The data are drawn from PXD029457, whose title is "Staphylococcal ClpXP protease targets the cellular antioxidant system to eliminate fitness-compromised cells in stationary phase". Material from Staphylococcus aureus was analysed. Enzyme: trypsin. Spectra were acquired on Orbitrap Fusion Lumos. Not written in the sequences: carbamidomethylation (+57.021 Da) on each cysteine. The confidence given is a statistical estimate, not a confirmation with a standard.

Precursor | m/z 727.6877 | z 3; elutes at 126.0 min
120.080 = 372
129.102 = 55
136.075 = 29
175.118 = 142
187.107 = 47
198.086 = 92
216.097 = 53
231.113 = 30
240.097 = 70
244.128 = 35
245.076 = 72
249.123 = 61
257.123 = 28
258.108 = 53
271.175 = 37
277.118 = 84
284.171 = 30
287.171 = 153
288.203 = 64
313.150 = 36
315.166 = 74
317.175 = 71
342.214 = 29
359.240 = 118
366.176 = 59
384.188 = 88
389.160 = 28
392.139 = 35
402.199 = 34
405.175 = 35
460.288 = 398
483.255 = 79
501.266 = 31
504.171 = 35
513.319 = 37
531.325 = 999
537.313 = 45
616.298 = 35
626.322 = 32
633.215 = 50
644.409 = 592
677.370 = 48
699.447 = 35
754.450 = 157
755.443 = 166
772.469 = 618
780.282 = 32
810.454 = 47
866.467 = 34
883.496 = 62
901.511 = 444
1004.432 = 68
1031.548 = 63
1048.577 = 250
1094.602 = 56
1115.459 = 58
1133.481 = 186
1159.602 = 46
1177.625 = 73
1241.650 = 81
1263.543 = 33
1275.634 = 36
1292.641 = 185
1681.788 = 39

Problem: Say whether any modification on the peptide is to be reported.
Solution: No, nothing to report.

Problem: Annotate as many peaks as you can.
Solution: 175.118 [y1 +R], 288.203 [y2 +L], 359.240 [y3 +A], 460.288 [y4 +T], 531.325 [y5 +A], 644.409 [y6 +L], 772.469 [y7 +Q], 901.511 [y8 +E], 1048.577 [y9 +F], 1177.625 [y10 +E], 1292.641 [y11 +D], 216.097 [b3 +ASG], 315.166 [b4 +V], 402.199 [b5 +S], 501.266 [b6 +V], 616.298 [b7 +D], 1004.432 [b10 +SWD], 1133.481 [b11 +E], 271.175 [y2-NH3], 342.214 [y3-NH3], 513.319 [y5-H2O], 754.450 [y7-H2O], 755.443 [y7-NH3], 883.496 [y8-H2O], 1031.548 [y9-NH3], 1159.602 [y10-H2O], 198.086 [b3-H2O], 384.188 [b5-H2O], 483.255 [b6-H2O], 1115.459 [b11-H2O], 287.171 [a4], 187.107 [int. VS], 240.097 [int. EQ-H2O], 244.128 [int. SGV], 245.076 [int. DE], 249.123 [int. EF-CO], 258.108 [int. EQ], 277.118 [int. EF], 405.175 [int. FEQ], 504.171 [int. DSWD], 120.080 [imm F]

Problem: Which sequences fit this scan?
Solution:
* ASGVSVDSWDEFEQLATALR, near certain, 99%

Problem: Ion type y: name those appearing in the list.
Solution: y1, y2, y3, y4, y5, y6, y7, y8, y9, y10 and y11.